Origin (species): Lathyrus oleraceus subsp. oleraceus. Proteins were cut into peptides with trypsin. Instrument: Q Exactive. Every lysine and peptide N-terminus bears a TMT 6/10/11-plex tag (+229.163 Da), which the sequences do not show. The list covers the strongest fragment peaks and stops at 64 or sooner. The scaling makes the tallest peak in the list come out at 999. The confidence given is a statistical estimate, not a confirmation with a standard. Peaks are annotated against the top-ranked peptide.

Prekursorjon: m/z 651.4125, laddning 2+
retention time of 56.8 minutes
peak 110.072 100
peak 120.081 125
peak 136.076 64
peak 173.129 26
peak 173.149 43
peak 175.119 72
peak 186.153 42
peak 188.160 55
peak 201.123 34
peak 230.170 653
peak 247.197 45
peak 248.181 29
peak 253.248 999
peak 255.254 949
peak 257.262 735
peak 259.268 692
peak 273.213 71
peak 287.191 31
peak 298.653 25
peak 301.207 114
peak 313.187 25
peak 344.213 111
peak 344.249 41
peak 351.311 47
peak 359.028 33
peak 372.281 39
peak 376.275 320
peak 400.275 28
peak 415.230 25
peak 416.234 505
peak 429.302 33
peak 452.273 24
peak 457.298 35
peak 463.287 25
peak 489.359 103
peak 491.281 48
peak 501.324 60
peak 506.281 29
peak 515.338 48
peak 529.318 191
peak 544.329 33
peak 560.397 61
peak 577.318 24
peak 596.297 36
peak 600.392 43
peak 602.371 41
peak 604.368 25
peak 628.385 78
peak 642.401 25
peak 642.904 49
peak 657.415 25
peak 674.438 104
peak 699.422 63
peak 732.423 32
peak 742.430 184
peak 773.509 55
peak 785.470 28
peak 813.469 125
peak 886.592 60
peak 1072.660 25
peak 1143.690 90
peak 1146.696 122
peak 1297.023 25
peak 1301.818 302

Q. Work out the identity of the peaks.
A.
- 376.28: y1 +K
- 489.36: y2 +L
- 560.40: y3 +A
- 674.44: y4 +N
- 773.51: y5 +V
- 886.59: y6 +L
- 301.21: b1 +A
- 416.23: b2 +D
- 529.32: b3 +L
- 628.39: b4 +V
- 742.43: b5 +N
- 813.47: b6 +A
- 657.42: y4-NH3
- 273.21: a1
- 501.32: a3
- 600.39: a4
- 785.47: a6
- 642.40: precursor-H2O++
- 642.90: precursor-NH3++
- 1301.82: precursor
- 230.17: intact tag

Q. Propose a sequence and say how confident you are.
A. ADLVNALK, 0.99

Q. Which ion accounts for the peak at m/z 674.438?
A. At m/z 674.438: y4, corresponding to the last 4 residues (NALK), charge 1+.

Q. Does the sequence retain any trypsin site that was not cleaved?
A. No site was missed.